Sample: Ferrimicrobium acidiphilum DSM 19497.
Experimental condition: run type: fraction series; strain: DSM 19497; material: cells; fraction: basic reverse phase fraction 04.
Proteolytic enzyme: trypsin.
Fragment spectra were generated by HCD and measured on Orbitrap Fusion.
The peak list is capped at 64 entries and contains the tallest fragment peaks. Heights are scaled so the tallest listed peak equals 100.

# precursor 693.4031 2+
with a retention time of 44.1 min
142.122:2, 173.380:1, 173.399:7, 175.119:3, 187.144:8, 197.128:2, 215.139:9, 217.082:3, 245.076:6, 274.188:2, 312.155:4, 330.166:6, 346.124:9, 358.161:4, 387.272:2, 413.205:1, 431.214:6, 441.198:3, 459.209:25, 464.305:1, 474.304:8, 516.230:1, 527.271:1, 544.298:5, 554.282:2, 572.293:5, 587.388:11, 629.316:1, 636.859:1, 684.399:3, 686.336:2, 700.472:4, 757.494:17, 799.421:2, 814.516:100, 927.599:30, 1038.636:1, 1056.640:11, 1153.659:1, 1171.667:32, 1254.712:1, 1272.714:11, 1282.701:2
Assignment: ITDEIGGLLSLVR
Est. probability: 0.99
Next best: none close
Elemental formula: C61H108N16O20
Theoretical neutral mass: 1384.7926 Da
Precursor mass error: -0.7 ppm
Cleavages seen: 12 of 12
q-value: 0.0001
From protein: Cell wall synthesis protein Wag31 (divIVA, A0A0D8FTM7)
Residues: 163-175
Organism: Ferrimicrobium acidiphilum
Precursor neutral mass: 1384.792 Da
Residues whose order the peaks leave open: none
Interpreted peaks:
175.119: y1
274.188: y2
387.272: y3
474.304: y4
587.388: y5
700.472: y6
757.494: y7
814.516: y8
927.599: y9
464.305: y9^2+
1056.640: y10
1171.667: y11
1272.714: y12
636.859: y12^2+
215.139: b2
330.166: b3
459.209: b4
572.293: b5
629.316: b6
686.336: b7
799.421: b8
1038.636: y10-H2O
1153.659: y11-H2O
1254.712: y12-H2O
197.128: b2-H2O
312.155: b3-H2O
441.198: b4-H2O
554.282: b5-H2O
187.144: a2
431.214: a4
544.298: a5
684.399: precursor-H2O^2+
217.082: internal TD
245.076: internal DE
346.124: internal TDE
358.161: internal DEI